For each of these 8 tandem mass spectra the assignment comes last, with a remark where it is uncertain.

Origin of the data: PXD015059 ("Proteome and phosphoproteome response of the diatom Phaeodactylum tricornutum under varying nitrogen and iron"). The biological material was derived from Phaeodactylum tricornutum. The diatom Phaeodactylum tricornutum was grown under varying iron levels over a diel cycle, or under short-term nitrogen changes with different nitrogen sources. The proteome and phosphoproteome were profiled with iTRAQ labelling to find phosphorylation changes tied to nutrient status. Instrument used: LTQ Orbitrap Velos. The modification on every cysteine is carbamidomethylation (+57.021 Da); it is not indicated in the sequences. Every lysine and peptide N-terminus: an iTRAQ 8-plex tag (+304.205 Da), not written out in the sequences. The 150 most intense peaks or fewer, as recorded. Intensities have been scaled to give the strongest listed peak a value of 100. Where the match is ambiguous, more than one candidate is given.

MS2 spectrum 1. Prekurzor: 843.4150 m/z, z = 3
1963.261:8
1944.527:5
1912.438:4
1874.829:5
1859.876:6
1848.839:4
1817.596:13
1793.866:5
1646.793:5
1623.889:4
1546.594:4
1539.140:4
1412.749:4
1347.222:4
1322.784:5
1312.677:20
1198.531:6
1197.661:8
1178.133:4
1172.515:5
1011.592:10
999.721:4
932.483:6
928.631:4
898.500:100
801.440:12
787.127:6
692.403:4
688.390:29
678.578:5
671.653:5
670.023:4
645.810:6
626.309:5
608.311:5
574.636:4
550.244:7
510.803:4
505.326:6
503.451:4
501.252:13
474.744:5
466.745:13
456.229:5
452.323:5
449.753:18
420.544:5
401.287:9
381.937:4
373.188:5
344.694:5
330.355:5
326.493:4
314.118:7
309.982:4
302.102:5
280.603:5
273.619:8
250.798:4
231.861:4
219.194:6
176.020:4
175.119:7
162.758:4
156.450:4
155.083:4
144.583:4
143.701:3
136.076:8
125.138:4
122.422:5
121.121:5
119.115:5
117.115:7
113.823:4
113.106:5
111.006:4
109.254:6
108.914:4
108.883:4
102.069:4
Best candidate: SLS[Phospho]NPM[Oxidation]SVDGELPGLDDLLR (confidence 85%); SLS[Phospho]NP[Oxidation]MSVDGELPGLDDLLR (confidence 10%)
Calculated mass: 2527.2184 Da; Explained intensity: 43%; Observed mass: 2527.223 Da
Fragment ions (best match):
113.106  tag reporter
117.115  tag reporter
119.115  tag reporter
121.121  tag reporter
155.083  int. PG
175.119  y1
302.102  int. DGE
401.287  y3
449.753  y8^2
505.326  b2
688.390  b4-H3PO4
801.440  y7
898.500  y8
932.483  b6-H3PO4
1011.592  y9
1197.661  y11
1312.677  y12

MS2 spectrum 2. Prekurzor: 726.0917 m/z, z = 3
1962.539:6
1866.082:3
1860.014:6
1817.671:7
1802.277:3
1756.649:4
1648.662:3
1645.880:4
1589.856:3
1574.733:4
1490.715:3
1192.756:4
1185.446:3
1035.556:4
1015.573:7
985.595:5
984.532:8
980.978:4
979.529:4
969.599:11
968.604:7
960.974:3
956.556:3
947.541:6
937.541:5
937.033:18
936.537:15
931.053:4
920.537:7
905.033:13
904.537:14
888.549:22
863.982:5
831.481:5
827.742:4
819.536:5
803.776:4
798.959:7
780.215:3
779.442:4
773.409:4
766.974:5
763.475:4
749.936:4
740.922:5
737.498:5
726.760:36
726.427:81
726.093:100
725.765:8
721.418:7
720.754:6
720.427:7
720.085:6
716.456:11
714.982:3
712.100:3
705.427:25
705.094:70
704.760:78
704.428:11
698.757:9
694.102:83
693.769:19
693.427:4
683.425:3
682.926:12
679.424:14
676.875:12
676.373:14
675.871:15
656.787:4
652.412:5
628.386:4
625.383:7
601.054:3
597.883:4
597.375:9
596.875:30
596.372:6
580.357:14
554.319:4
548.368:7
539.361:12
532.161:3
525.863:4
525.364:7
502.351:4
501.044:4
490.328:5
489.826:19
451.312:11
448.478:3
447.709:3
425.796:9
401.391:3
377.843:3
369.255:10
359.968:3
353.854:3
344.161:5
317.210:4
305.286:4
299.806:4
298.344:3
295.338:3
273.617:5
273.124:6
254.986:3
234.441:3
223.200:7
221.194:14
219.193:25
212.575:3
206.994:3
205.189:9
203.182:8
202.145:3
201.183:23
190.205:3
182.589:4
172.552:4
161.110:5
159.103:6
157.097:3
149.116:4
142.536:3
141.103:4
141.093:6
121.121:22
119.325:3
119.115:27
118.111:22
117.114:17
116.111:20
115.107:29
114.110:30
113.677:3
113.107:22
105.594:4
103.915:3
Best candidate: KLQVDGTM[Oxidation]VEK (confidence 99%)
Calculated mass: 2175.2701 Da; Explained intensity: 52%; Observed mass: 2175.253 Da
Fragment ions:
113.107  tag reporter
114.110  tag reporter
115.107  tag reporter
116.111  tag reporter
117.114  tag reporter
118.111  tag reporter
119.115  tag reporter
121.121  tag reporter
369.255  b1^2
425.796  b2^2
451.312  y1
489.826  b3^2
490.328  b3^2 isotope
539.361  b4^2
580.357  y2
596.875  b5^2
597.375  b5^2 isotope
597.883  b5^2 2nd isotope
625.383  b6^2
679.424  y3
704.760  prec-CH4SO^3
705.094  prec-CH4SO^3 isotope
705.427  prec-CH4SO^3 2nd isotope
720.085  prec-H2O^3
720.427  prec-H2O^3 isotope
720.754  prec-H2O^3 2nd isotope
726.093  prec^3
726.427  prec^3 isotope
726.760  prec^3 2nd isotope
737.498  b1
740.922  b8-NH3^2
798.959  b9^2
920.537  y6-CH4SO
984.532  y6
1035.556  y7-CH4SO
1192.756  b5

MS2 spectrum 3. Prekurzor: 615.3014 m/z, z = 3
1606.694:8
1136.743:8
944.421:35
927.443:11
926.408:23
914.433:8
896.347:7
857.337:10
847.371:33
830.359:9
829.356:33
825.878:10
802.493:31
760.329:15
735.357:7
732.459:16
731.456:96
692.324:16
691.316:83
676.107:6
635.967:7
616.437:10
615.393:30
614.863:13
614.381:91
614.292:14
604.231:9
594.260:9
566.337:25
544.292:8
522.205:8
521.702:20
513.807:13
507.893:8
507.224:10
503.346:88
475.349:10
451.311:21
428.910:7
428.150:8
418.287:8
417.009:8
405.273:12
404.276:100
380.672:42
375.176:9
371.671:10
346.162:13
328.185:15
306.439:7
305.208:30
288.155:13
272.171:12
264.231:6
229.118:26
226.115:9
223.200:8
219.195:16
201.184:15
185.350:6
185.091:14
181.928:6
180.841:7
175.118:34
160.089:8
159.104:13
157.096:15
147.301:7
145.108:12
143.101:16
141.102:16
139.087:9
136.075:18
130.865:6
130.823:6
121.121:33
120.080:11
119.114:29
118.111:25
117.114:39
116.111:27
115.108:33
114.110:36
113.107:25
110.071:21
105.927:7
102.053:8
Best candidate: VVIDAPSS[Phospho]PSNSMR (confidence 95%)
Calculated mass: 1842.8854 Da; Explained intensity: 59%; Observed mass: 1842.882 Da
Fragment ions:
113.107  tag reporter
114.110  tag reporter
115.108  tag reporter
116.111  tag reporter
117.114  tag reporter
118.111  tag reporter
119.114  tag reporter
121.121  tag reporter
157.096  int. PS-CO
175.118  y1
185.091  int. PS
229.118  int. ID
305.208  intact tag
328.185  int. VID
346.162  y6^2
375.176  y3-H2O
380.672  y7-H3PO4^2
404.276  b1
405.273  b1 isotope
475.349  a2
503.346  b2
521.702  y9^2
522.205  y9^2 isotope
594.260  y5
691.316  y6
692.324  y6 isotope
731.456  b4
732.459  b4 isotope
760.329  y7-H3PO4
802.493  b5
847.371  y8-H3PO4
944.421  y9-H3PO4

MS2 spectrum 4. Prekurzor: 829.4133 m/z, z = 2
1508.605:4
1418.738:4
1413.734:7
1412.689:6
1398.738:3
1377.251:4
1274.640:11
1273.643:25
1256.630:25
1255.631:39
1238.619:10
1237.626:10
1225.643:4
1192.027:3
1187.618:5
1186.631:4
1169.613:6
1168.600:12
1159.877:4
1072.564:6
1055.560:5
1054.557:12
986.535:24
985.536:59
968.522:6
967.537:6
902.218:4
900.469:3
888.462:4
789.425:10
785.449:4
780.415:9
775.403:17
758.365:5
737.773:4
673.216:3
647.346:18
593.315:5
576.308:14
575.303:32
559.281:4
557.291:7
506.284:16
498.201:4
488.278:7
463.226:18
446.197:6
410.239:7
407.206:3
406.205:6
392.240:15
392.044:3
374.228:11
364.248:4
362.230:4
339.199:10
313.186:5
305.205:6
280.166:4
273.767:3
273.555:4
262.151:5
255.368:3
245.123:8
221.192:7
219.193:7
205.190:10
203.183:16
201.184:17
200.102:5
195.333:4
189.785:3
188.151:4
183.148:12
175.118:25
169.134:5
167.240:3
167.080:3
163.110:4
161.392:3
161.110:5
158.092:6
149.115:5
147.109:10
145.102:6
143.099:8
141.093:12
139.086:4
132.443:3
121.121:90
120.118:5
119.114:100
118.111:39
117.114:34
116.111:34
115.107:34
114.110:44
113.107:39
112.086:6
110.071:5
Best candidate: SNS[Phospho]PIQALGGSSR (confidence 99%)
Calculated mass: 1656.8139 Da; Explained intensity: 66%; Observed mass: 1656.812 Da
Fragment ions:
112.086  Imm-R-NH3
113.107  tag reporter
114.110  tag reporter
115.107  tag reporter
116.111  tag reporter
117.114  tag reporter
118.111  tag reporter
119.114  tag reporter
120.118  tag reporter
121.121  tag reporter
158.092  y1-NH3
175.118  y1
200.102  int. QA
245.123  y2-NH3
262.151  y2
313.186  int. IQA
339.199  int. PIQ
364.248  a1
392.240  b1
406.205  y4
407.206  y4 isotope
410.239  int. PIQA
446.197  y5-NH3
463.226  y5
488.278  b2-H2O
506.284  b2
559.281  y6-NH3
575.303  b3-H3PO4
576.308  b3-H3PO4 isotope
647.346  y7
758.365  y8-NH3
775.403  y8
780.415  prec-H3PO4^2
785.449  b5-H3PO4
967.537  y10-H2O
968.522  y10-NH3
985.536  y10
986.535  y10 isotope
1054.557  y11-H3PO4
1055.560  y11-H3PO4 isotope
1168.600  y12-H3PO4
1169.613  y12-H3PO4 isotope

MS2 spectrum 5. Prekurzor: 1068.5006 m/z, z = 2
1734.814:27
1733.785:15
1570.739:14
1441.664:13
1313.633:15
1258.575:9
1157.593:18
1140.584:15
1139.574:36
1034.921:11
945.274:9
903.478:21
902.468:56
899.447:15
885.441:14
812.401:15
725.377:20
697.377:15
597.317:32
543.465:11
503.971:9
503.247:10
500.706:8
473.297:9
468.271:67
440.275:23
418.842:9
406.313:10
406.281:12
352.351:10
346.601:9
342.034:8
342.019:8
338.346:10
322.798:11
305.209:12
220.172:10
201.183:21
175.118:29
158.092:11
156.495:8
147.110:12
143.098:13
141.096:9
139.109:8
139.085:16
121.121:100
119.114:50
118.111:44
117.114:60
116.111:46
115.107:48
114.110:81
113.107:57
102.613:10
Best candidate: no peptide assigned
Observed mass: 2134.987 Da

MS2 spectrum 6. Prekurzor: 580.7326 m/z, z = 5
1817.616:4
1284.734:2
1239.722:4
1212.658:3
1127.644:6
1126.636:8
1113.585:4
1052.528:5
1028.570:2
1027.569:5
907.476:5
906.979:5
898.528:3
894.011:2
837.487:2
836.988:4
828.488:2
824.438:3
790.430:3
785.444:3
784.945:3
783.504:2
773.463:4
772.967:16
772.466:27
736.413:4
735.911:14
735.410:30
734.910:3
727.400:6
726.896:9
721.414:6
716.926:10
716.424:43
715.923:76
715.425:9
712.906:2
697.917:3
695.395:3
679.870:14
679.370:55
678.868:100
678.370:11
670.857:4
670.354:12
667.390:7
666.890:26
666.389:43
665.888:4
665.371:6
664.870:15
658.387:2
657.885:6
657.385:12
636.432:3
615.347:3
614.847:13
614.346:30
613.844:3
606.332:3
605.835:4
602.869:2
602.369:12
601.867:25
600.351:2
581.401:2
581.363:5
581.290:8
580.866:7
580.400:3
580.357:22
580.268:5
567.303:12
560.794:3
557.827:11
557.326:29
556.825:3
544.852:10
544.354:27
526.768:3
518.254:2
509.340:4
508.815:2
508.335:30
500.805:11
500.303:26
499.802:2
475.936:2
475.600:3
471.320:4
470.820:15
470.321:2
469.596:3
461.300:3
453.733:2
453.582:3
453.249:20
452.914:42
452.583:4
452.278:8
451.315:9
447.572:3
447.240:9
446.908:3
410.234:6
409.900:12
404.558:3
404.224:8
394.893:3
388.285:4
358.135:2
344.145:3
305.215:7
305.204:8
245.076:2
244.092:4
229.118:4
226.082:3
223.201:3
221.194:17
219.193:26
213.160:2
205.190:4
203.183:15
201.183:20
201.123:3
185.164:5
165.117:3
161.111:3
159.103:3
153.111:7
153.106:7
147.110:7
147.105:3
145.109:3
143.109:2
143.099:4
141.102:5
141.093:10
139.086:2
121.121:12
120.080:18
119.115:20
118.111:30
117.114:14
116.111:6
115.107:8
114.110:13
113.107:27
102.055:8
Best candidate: FDKNNEIVQ[Deamidated]DFKGK (confidence 90%)
Calculated mass: 2898.6526 Da; Explained intensity: 67%; Observed mass: 2898.627 Da
Fragment ions:
102.055  Imm-E
113.107  tag reporter
114.110  tag reporter
115.107  tag reporter
116.111  tag reporter
117.114  tag reporter
118.111  tag reporter
119.115  tag reporter
121.121  tag reporter
185.164  int. IV-CO
201.123  int. VQ[Deamidated]-CO
213.160  int. IV
226.082  int. NE-H2O
229.118  int. VQ[Deamidated]
244.092  int. NE
245.076  int. Q[Deamidated]D
305.215  intact tag
344.145  int. VQ[Deamidated]D
358.135  int. NNE
451.315  y1
452.278  b1
470.820  y3^2
471.320  y3^2 isotope
500.303  b3^2
500.805  b3^2 isotope
508.335  y2
509.340  y2 isotope
544.354  y4^2
544.852  y4^2 isotope
557.326  b4^2
557.827  b4^2 isotope
567.303  b2
601.867  y5^2
602.369  y5^2 isotope
602.869  y5^2 2nd isotope
605.835  b5-NH3^2
606.332  b5-NH3^2 isotope
614.346  b5^2
614.847  b5^2 isotope
615.347  b5^2 2nd isotope
657.385  y6-H2O^2
657.885  y6-H2O^2 isotope
658.387  y6-H2O^2 2nd isotope
666.389  y6^2
666.890  y6^2 isotope
667.390  y6^2 2nd isotope
670.354  b6-NH3^2
670.857  b6-NH3^2 isotope
678.868  b6^2
679.370  b6^2 isotope
679.870  b6^2 2nd isotope
695.395  int. DFK
715.923  y7^2
716.424  y7^2 isotope
716.926  y7^2 2nd isotope
726.896  b7-NH3^2
727.400  b7-NH3^2 isotope
735.410  b7^2
735.911  b7^2 isotope
736.413  b7^2 2nd isotope
772.466  y8^2
772.967  y8^2 isotope
773.463  y8^2 2nd isotope
784.945  b8^2
785.444  b8^2 isotope
790.430  int. KNNE
824.438  int. Q[Deamidated]DFK
836.988  y9^2
837.487  y9^2 isotope
894.011  y10^2
906.979  b10^2
907.476  b10^2 isotope

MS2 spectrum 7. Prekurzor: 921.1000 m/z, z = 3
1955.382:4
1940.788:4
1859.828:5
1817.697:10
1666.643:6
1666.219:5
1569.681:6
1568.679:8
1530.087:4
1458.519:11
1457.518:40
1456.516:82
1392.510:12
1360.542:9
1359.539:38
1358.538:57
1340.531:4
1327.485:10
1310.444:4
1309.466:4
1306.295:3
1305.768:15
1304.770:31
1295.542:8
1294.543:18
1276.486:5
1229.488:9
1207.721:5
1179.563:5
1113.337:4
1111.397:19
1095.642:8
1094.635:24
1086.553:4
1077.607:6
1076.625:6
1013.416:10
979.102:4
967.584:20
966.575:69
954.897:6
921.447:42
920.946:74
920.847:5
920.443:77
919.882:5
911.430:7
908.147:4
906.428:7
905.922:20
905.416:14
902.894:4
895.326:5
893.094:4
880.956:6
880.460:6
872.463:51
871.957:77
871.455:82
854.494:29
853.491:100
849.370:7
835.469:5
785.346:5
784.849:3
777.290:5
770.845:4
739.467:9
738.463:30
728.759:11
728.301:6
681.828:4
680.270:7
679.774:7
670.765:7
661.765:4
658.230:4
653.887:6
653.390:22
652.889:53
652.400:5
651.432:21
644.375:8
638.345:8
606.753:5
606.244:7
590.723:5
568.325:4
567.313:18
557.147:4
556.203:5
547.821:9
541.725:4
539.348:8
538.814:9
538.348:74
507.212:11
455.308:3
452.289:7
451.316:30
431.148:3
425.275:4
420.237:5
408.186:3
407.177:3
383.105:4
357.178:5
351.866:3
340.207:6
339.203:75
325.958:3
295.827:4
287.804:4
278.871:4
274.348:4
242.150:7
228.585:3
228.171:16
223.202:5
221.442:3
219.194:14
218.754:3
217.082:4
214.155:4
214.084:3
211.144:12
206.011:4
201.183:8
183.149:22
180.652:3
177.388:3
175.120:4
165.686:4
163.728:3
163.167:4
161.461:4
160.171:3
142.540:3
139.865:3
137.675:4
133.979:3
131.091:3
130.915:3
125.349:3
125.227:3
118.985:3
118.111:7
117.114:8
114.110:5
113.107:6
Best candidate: none found
Observed mass: 2760.278 Da

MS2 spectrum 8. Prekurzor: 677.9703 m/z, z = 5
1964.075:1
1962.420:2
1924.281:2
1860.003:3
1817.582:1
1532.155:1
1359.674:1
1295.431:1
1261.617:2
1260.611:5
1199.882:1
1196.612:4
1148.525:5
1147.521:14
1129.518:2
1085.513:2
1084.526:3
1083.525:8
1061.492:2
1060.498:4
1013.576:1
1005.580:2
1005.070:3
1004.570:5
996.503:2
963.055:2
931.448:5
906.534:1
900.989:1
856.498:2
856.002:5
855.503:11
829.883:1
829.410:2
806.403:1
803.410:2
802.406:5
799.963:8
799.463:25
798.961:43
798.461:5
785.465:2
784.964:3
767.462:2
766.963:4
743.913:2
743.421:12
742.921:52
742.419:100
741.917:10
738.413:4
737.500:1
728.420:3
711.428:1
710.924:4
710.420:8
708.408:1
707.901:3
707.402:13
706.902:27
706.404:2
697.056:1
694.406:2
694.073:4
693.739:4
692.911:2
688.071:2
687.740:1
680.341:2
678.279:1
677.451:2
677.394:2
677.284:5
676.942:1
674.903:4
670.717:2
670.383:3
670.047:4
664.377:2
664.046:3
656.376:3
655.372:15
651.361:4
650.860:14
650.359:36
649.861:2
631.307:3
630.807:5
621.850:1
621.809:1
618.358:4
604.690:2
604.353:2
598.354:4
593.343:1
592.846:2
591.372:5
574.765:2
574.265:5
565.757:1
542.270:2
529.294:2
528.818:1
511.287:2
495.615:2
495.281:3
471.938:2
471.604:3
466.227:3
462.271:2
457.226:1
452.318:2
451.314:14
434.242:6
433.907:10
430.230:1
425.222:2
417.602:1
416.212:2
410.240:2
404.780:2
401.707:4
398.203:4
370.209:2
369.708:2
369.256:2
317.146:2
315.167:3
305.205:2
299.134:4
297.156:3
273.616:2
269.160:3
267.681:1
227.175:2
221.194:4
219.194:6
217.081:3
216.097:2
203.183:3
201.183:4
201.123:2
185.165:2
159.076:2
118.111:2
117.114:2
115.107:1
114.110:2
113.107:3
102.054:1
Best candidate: KATM[Oxidation]QDLAILTGGTVISEEM[Oxidation]GM[Oxidation]K with an M+1 precursor (confidence 99%)
Calculated mass: 3383.8118 Da; Explained intensity: 73%; Observed mass: 3384.815 Da (M+1 peak)
Fragment ions:
102.054  Imm-E
113.107  tag reporter
114.110  tag reporter
115.107  tag reporter
117.114  tag reporter
118.111  tag reporter
159.076  int. TG
201.123  int. TV
216.097  int. TGG
217.081  int. SE
227.175  int. IL
305.205  intact tag
315.167  int. GGTV
317.146  int. TGGT
369.256  b1^2
369.708  y4-CH4SO^2
370.209  y4-CH4SO^2 isotope
401.707  y4^2
404.780  b2^2
451.314  y1
452.318  y1 isotope
457.226  y5-H2O^2
466.227  y5^2
528.818  b4^2
542.270  y7-CH4SO^2
565.757  y7-NH3^2
574.265  y7^2
574.765  y7^2 isotope
591.372  y3-CH4SO
592.846  b5^2
593.343  b5^2 isotope
598.354  y2
630.807  y8^2
631.307  y8^2 isotope
650.359  b6^2
650.860  b6^2 isotope
651.361  b6^2 2nd isotope
655.372  y3
656.376  y3 isotope
680.341  y9^2
706.902  b7^2
707.402  b7^2 isotope
707.901  b7^2 2nd isotope
708.408  b7^2 3rd isotope
738.413  y4-CH4SO
742.419  b8^2
742.921  b8^2 isotope
743.421  b8^2 2nd isotope
743.913  b8^2 3rd isotope
798.961  b9^2
799.463  b9^2 isotope
799.963  b9^2 2nd isotope
802.406  y4
803.410  y4 isotope
829.410  y13-H2O^2
855.503  b10^2
856.002  b10^2 isotope
856.498  b10^2 2nd isotope
931.448  y5
963.055  b13^2
996.503  y6-CH4SO
1004.570  b14-H2O^2
1005.070  b14-H2O^2 isotope
1005.580  b14-H2O^2 2nd isotope
1013.576  b14^2
1060.498  y6
1061.492  y6 isotope
1083.525  y7-CH4SO
1084.526  y7-CH4SO isotope
1085.513  y7-CH4SO 2nd isotope
1129.518  y7-H2O
1147.521  y7
1148.525  y7 isotope
1196.612  y8-CH4SO
1260.611  y8
1261.617  y8 isotope
1359.674  y9